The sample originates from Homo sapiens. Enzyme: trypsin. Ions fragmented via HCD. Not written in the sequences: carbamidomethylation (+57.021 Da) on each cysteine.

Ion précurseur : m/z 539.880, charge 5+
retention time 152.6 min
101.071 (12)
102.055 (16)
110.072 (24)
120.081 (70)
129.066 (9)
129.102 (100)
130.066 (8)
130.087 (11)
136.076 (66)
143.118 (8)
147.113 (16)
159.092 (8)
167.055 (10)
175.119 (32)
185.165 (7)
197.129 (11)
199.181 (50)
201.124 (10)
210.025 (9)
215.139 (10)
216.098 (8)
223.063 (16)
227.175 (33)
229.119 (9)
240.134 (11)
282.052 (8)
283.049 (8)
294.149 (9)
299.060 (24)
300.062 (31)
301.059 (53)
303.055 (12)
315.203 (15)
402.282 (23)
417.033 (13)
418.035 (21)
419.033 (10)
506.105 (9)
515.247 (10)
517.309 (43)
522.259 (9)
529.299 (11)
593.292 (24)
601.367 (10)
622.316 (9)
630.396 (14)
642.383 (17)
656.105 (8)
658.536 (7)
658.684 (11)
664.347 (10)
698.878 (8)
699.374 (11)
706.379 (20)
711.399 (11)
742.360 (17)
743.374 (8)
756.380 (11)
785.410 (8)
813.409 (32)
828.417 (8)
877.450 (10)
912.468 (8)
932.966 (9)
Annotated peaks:
175.119 → y1 +R
402.282 → y3 +KV
517.309 → y4 +D
630.396 → y5 +I
698.878 → y11^2
756.380 → y12^2 +N(deam)
877.450 → y14^2 +EL
216.098 → b2 +TN
932.966 → y15-NH3^2
101.071 → immonium Q
102.055 → immonium E
120.081 → immonium F
136.076 → immonium Y
699.374 → y11^2 13C
Leading candidate: TNEKVELQELN(deam)DRFANYIDKVR, probability 0.55; alternatively TNEKVELQELNDRFAN(deam)YIDKVR, probability 0.30
Neutral mass: 2694.364 Da